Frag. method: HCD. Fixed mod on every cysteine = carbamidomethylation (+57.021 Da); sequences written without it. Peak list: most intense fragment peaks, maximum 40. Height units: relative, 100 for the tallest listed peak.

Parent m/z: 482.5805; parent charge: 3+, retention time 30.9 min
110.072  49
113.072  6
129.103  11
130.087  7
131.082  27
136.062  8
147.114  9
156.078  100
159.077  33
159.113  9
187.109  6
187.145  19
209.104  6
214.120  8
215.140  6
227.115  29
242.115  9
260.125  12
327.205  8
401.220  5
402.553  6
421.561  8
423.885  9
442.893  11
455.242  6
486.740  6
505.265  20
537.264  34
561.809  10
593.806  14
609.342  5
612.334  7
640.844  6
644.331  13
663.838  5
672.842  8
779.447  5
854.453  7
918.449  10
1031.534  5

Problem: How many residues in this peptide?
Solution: Peptide length = 13 residues.

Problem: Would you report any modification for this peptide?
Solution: Yes. Mods: oxidation on M9.

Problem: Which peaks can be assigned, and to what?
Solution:
110.072 → imm(H)
131.082 → a2
156.078 → y1
159.077 → b2
187.145 → int TL-CO
209.104 → y2-H2O
214.120 → y4 2+
215.140 → int TL
227.115 → y2
242.115 → b3-H2O
260.125 → b3
486.740 → y8 2+
505.265 → y9-CH4SO 2+
537.264 → y9 2+
561.809 → y10-CH4SO 2+
593.806 → y10 2+
612.334 → y11-CH4SO 2+
640.844 → y12-CH4SO 2+
644.331 → y11 2+
663.838 → y12-H2O 2+
672.842 → y12 2+
854.453 → b8-H2O

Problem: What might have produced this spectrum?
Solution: TGTLTQNRM[+15.9949]TVAH - 99%

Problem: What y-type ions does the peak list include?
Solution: y1, y2, y4, y8, y9, y10, y11 and y12.

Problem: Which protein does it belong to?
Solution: Sodium/potassium-transporting ATPase subunit alpha-1 (ATP1A1, P05023), residues 378 to 390; number of other genes with the same peptide: 4.

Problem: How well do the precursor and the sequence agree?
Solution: The mass error is +7.2 ppm, as the calculated m/z is 482.5770.

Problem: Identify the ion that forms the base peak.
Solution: Identity of m/z 156.078: y1 - the last residue (H), charge 1+.